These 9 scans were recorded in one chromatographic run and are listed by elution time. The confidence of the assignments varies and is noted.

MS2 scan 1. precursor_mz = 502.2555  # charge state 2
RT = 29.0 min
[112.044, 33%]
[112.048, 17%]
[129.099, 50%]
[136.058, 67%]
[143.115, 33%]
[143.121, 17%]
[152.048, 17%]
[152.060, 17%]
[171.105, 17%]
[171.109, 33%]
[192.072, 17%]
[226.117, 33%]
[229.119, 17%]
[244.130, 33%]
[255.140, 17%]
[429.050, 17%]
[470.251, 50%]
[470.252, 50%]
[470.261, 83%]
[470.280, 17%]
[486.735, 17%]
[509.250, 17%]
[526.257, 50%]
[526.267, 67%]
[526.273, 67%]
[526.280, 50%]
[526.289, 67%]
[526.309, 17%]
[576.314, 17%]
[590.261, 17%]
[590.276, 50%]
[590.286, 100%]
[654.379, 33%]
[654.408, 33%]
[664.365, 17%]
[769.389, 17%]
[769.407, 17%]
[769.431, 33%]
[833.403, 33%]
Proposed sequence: none found

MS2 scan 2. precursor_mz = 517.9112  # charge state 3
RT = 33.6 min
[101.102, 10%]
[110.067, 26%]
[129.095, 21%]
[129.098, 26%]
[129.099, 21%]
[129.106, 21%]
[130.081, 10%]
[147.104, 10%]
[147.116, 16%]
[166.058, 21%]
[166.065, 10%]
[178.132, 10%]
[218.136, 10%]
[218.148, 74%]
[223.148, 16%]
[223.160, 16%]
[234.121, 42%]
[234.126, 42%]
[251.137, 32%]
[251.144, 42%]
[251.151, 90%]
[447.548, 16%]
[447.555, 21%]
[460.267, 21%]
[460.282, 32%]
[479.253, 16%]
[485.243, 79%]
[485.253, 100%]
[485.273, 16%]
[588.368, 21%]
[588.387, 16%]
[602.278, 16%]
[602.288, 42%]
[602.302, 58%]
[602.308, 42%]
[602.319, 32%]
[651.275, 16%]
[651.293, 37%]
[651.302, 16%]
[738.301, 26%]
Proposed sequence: LHSSDS[Phospho]EQKLEAK
Reliability: 0.50
Not ruled out: LHS[Phospho]SDSEQKLEAK, 0.20; LHSS[Phospho]DSEQKLEAK, 0.20
These differ only in where the modification sits.
Source protein: ABC transporter domain-containing protein (CHLRE_12g547300v5, A0A2K3D6G1) | Protein positions: 43-55
Assignments for the leading candidate:
218.148 y2
460.282 y4
588.368 y5
651.293 y11 2+
251.151 b2
602.302 y11-H3PO4 2+
738.301 b7-H3PO4
485.243 parent-H3PO4 3+

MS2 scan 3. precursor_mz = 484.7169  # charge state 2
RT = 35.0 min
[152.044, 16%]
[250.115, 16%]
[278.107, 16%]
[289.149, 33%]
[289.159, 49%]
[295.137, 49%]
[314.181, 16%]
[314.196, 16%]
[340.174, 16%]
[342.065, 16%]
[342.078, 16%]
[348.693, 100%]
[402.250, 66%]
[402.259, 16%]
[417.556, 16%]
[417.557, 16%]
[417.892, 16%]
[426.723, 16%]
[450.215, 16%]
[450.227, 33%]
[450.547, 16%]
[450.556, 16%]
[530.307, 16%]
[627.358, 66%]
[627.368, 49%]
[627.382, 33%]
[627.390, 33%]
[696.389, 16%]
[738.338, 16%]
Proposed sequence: SSS[Phospho]PQLGGR
Reliability: 0.95
Source protein: Cilia- and flagella-associated protein 74 (CFAP74, D4P3R7) | Protein positions: 1302-1310
Assignments:
289.159 y3
402.250 y4
530.307 y5
627.358 y6
314.181 y6 2+
342.065 b3
696.389 y7-H3PO4
348.693 y7-H3PO4 2+

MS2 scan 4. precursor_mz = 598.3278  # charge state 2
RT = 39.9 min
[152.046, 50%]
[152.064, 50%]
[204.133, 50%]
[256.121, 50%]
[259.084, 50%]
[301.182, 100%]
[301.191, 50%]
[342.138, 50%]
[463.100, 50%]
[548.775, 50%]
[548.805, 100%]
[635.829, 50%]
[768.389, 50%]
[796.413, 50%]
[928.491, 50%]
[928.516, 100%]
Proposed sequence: VPAGGSQANLPGK
Reliability: 0.60
Assignments:
204.133 y2
301.191 y3
928.491 y10

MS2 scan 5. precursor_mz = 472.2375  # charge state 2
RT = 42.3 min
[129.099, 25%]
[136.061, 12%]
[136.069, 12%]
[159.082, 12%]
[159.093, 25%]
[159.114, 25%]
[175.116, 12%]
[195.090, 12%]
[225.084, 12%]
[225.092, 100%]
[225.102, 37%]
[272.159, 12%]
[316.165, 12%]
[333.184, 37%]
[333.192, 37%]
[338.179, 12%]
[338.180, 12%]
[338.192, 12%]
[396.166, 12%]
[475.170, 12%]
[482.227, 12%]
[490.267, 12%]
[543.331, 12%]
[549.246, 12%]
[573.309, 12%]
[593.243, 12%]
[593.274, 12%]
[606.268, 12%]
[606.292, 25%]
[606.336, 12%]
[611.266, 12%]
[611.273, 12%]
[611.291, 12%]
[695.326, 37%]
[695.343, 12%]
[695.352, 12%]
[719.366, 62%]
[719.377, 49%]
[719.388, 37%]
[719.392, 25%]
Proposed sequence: SHLGSEWK
Reliability: 0.45
Assignments:
333.192 y2
606.292 y5
719.377 y6
225.102 b2
338.180 b3
482.227 b5
611.273 b6
316.165 y2-NH3
593.274 b6-H2O
159.093 immonium W

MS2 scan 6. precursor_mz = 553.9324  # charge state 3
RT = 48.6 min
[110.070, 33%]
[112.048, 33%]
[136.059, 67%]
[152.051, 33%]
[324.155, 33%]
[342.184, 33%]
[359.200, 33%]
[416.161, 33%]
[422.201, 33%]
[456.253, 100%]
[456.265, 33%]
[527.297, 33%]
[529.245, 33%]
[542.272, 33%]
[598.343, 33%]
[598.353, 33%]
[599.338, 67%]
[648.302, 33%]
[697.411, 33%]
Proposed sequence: TGSAAT[Phospho]APPEVAAPPSR
Reliability: 0.40
Not ruled out: TGS[Phospho]AATAPPEVAAPPSR, 0.30; T[Phospho]GSAATAPPEVAAPPSR, 0.20
These differ only in where the modification sits.
Source protein: ABC transporter domain-containing protein (CHLRE_05g241350v5, A0A2K3DT81) | Protein positions: 1513-1529
Assignments for the leading candidate:
359.200 y3
456.253 y4
527.297 y5
598.343 y6
697.411 y7
342.184 y3-NH3
324.155 int. PPE

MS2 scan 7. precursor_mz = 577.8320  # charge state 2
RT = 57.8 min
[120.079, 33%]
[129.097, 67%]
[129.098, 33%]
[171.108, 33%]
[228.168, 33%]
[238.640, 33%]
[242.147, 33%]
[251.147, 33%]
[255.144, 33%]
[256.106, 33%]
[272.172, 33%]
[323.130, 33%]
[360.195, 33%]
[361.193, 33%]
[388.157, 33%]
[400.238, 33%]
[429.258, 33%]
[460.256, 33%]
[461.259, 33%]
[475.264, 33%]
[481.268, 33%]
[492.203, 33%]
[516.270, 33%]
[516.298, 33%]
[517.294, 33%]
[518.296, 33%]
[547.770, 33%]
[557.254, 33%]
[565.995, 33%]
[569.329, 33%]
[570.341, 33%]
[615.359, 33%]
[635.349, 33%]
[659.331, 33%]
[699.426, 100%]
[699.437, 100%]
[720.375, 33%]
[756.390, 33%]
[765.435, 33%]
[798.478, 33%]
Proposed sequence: LQDVLINSPR
Reliability: 0.65
Not ruled out: VADAVGVTLGPR, 0.10
The fragments do not clearly separate these candidates.
Assignments for the leading candidate:
272.172 y2
699.426 y6
798.478 y7
242.147 b2
569.329 b5
255.144 y2-NH3

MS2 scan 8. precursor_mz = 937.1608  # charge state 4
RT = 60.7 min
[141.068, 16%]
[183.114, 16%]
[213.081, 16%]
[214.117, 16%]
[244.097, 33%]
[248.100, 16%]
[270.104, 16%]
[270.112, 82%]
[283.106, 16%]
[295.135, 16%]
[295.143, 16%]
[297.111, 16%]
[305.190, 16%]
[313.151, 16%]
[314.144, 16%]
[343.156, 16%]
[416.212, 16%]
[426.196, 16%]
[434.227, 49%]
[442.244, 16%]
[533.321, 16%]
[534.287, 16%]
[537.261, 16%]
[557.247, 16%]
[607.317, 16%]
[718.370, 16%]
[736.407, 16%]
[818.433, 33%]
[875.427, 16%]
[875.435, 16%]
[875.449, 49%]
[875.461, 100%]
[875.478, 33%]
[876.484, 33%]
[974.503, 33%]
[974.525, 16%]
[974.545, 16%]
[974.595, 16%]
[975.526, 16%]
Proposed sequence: KAAGGHNVGYES[Phospho]DDS[Phospho]NAGQGLPDGAGGEVGGEVVESAK
Reliability: 0.30
Not ruled out: KAAGGHNVGY[Phospho]ESDDS[Phospho]NAGQGLPDGAGGEVGGEVVESAK, 0.15; KAAGGHNVGY[Phospho]ES[Phospho]DDSNAGQGLPDGAGGEVGGEVVESAK, 0.15
These differ only in where the modification sits.
Assignments for the leading candidate:
434.227 y4
818.433 y8
875.449 y9
974.525 y10
416.212 y4-H2O
183.114 b2-NH3
718.370 b8-NH3
214.117 int. VGG
314.144 int. AGQG
975.526 y10 isotope

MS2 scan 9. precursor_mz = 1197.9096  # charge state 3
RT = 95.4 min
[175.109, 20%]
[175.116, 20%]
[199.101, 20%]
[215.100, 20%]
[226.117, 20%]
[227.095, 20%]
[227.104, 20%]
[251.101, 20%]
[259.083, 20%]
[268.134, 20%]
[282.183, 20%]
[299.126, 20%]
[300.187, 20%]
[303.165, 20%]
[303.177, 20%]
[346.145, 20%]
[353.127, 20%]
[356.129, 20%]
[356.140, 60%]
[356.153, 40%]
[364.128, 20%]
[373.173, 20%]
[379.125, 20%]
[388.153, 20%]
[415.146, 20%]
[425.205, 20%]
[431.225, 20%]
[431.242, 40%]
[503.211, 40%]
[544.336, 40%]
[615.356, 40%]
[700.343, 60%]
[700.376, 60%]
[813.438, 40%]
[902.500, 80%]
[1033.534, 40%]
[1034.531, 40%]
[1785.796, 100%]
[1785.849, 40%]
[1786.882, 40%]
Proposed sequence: [Acetyl]-ATIDKEIFDDSTEDALPEEFSYMSAEAIQQR
Reliability: 0.90
Source protein: AAA+ ATPase domain-containing protein (CHLRE_10g439150v5, A8IIP7) | Protein positions: 2-32
Assignments:
175.116 y1
303.177 y2
431.242 y3
615.356 y5
1785.796 y15
215.100 b2
700.343 b6
813.438 b7
425.205 b4-H2O
300.187 a3
503.211 int. PEEF

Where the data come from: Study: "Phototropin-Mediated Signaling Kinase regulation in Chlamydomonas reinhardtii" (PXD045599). This sample is of Chlamydomonas reinhardtii origin. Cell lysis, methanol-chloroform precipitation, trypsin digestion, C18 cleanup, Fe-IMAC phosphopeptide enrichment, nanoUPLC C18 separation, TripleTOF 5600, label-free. Protein cleavage by trypsin. Analysis was carried out on TripleTOF 5600.